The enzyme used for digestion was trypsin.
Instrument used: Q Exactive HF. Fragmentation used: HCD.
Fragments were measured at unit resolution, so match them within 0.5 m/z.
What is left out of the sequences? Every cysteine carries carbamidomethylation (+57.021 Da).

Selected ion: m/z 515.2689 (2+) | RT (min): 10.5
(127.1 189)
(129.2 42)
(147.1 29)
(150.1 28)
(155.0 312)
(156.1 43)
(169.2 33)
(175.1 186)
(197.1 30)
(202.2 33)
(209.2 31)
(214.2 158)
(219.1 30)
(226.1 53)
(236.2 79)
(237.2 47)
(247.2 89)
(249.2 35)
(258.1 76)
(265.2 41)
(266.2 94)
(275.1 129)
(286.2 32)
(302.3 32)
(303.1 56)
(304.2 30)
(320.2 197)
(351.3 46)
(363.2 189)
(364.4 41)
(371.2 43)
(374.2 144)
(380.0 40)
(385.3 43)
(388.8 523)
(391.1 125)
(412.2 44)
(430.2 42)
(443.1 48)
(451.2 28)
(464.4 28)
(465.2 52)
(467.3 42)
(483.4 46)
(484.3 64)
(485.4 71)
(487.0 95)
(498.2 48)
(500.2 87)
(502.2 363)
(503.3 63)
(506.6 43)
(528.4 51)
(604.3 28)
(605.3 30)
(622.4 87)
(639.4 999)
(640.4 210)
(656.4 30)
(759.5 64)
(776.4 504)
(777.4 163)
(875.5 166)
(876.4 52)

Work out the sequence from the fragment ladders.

Precursor neutral mass is 1028.523 Da (m/z 515.2689, charge state 2+).

y series, read from the C-terminus, beginning at water plus a proton (19.018):
y1 175.1: +156.1 = R
y2 303.1: +128.0 = K/Q
y3 374.2: +71.1 = A
y4 502.2: +128.0 = K/Q
y5 639.4: +137.2 = H
y6 776.4: +137.0 = H
y7 875.5: +99.1 = V
From the last y ion to the intact peptide (MH+): 154.0 = perhaps G + P (order unknown)

Reading the b ions from the N-terminus, with a proton (1.007) as the start:
b2 155.0: +154.0 = perhaps G + P (order unknown)
b4 391.1: +236.1 = perhaps H + V (order unknown)
b5 528.4: +137.3 = H
b6 656.4: +128.0 = K/Q
Mass difference, last b ion to MH+ minus H2O: 355.1 = a gap of unknown composition

Reading, N- to C-terminus: [154.0]VHH(K/Q)A(K/Q)R (unresolved stretches are given as masses).

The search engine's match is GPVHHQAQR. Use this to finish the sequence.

154.0 Da is GP, whose residues add up to 154.074.
Whole peptide: calculated 1028.526 Da, measured 1028.523.

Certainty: 99%
Explained peaks:
  127.1 a2
  155.0 b2
  175.1 y1
  226.1 a3
  236.2 b3-H2O
  286.2 y2-NH3
  303.1 y2
  320.2 y5++
  363.2 a4
  374.2 y3
  388.8 y6++
  391.1 b4
  487.0 y8++
  502.2 y4
  503.3 y4 13C
  528.4 b5
  622.4 y5-NH3
  639.4 y5
  640.4 y5 13C
  656.4 b6
  776.4 y6
  777.4 y6 13C
  875.5 y7
  876.4 y7 13C